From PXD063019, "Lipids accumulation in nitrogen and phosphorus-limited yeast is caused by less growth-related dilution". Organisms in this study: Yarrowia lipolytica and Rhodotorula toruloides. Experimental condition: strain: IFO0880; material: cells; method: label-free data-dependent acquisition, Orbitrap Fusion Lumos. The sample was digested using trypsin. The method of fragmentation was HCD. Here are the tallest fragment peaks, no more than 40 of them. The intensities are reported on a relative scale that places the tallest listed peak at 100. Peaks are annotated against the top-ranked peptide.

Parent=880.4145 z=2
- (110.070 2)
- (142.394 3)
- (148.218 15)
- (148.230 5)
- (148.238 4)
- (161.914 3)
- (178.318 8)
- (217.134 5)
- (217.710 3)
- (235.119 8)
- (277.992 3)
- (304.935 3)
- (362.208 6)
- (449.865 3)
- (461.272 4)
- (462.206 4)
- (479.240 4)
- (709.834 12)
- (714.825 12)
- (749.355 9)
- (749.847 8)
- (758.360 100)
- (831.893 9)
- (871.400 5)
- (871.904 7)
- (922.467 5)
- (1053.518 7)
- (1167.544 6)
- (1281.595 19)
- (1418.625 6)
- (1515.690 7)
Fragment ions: 362.208 [y4] | 461.272 [y5] | 922.467 [y9] | 1053.518 [y10] | 1167.544 [y11] | 1281.595 [y12] | 1418.625 [y13] | 709.834 [y13²⁺] | 1515.690 [y14] | 758.360 [y14²⁺] | 831.893 [y15²⁺] | 479.240 [b4] | 749.355 [y14-H2O²⁺] | 749.847 [y14-NH3²⁺] | 217.134 [a2] | 871.400 [p-H2O²⁺] | 871.904 [p-NH3²⁺] | 235.119 [internal PH] | 110.070 [imm. H]
Likeliest peptide: PFPHNNMQTMTVSGAK, very strong, 99%
Modified residues: none
Chemical formula: C75H118N22O23S2
Intensity explained: 77%
Backbone bonds with an ion: 9 of 15
Measured neutral mass: 1758.814 Da
Order not shown by the fragments: Q8-T11, S13-K16